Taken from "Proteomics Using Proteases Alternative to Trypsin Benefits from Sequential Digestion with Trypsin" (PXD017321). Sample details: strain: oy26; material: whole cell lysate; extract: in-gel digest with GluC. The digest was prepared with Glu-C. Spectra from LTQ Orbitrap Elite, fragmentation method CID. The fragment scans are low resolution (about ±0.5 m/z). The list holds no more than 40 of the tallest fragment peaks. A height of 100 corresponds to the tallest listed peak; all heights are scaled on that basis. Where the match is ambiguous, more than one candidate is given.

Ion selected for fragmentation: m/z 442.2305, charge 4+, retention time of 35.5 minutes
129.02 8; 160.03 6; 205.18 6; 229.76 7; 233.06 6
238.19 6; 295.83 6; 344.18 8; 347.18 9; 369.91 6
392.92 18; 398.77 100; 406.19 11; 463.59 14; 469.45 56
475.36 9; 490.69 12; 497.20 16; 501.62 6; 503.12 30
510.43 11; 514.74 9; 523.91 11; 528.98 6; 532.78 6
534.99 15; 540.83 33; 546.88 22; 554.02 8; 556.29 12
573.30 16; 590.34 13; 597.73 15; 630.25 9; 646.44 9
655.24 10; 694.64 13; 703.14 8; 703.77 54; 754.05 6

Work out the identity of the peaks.
229.76 b4^2 | 238.19 y4^2 | 295.83 y5^2 | 344.18 b3-17 | 347.18 y3 | 369.91 y10^3 | 398.77 y11^3 | 469.45 y13^3 | 475.36 y4 | 503.12 y14^3 | 510.43 y9^2 | 546.88 y15^3 | 554.02 y10^2 | 556.29 b5-17 | 573.30 b5 | 590.34 y5 | 597.73 y11^2 | 646.44 b12^2 | 655.24 y12^2 | 703.77 y13^2 | 754.05 y14^2

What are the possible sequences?
KMTPDSSKSTLDKAKE (0.99)

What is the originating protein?
Heat shock protein hsp9 (hsp9, P50519), residues 16 to 31.

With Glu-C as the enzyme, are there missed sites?
No site was missed.

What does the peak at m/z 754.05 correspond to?
What appears at m/z 754.05 is y14^2, namely the last 14 residues (TPDSSKSTLDKAKE), charge 2+.

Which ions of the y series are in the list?
y3, y4, y5, y9, y10, y11, y12, y13, y14 and y15.